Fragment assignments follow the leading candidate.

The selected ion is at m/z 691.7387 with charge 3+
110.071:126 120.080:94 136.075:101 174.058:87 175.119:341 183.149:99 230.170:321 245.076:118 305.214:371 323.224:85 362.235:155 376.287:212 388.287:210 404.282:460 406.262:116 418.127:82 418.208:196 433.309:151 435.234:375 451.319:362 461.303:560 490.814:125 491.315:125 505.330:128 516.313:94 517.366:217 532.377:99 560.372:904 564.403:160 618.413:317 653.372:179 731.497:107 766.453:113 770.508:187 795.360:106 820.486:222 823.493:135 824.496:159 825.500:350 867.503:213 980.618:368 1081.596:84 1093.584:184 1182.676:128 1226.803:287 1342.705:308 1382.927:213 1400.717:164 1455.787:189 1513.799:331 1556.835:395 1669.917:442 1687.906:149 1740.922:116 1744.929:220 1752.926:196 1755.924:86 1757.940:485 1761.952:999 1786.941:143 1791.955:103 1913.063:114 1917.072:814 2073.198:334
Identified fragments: 175.119 y1 +R | 435.234 y3 +PY | 980.618 y5 +LK[+304.2071] | 490.814 y5++ | 1182.676 y7 +SD | 1342.705 y8 +C[+57.0215] | 1455.787 y9 +L | 1556.835 y10 +T | 1669.917 y11 +L | 404.282 b1 +[+304.2071]-V | 517.366 b2 +L | 618.413 b3 +T | 731.497 b4 +L | 1093.584 b7 +C[+57.0215]SD | 418.208 y3-NH3 | 376.287 a1 | 2073.198 precursor | 136.075 imm Y | 305.214 cleaved tag | 491.315 y5++ isotope
Likeliest peptide: [+304.2071]-VLTLC[+57.0215]SDLK[+304.2071]PYR 0.99
PTMs: a TMTpro tag on the N-terminus, carbamidomethylation on C5 and a TMTpro tag on K9
Calculated mass: 2072.1949 Da
Matched intensity: 34%
Cleavages seen: 8 of 11
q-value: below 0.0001
Protein match: CD109 antigen (Cd109, Q8R422)
Species: Mus musculus
Measured neutral mass: 2072.194 Da
Order taken from the database: S6-D7, L8-K9, P10-Y11

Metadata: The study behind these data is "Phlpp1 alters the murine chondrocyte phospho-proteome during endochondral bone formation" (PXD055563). organism=Mus musculus. Recorded for this sample: material: chondrocytes; extract: total protein (unenriched); fraction: 09. For digestion, trypsin was used. MS used: Orbitrap Fusion Lumos.